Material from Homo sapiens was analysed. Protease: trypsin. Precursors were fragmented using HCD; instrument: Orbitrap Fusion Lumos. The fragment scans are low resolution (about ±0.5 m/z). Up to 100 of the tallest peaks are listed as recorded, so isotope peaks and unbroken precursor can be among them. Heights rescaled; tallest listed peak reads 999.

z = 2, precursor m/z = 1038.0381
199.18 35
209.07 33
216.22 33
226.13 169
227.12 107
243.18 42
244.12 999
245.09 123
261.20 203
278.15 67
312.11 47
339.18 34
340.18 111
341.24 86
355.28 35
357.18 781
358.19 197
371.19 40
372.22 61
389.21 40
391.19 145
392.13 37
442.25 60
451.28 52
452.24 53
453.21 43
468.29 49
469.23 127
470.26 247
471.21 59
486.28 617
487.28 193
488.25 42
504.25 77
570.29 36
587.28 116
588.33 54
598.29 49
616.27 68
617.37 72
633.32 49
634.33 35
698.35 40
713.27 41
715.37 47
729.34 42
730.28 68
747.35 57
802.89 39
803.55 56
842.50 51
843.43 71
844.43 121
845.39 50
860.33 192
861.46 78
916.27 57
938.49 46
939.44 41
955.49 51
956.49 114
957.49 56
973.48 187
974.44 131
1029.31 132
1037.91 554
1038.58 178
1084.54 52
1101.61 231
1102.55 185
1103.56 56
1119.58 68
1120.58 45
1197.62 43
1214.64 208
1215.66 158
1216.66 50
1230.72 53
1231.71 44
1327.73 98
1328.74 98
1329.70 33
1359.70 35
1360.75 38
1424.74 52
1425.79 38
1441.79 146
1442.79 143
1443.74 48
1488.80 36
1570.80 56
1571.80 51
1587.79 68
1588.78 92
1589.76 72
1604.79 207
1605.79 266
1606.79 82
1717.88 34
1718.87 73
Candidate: no peptide assigned
Observed mass: 2074.062 Da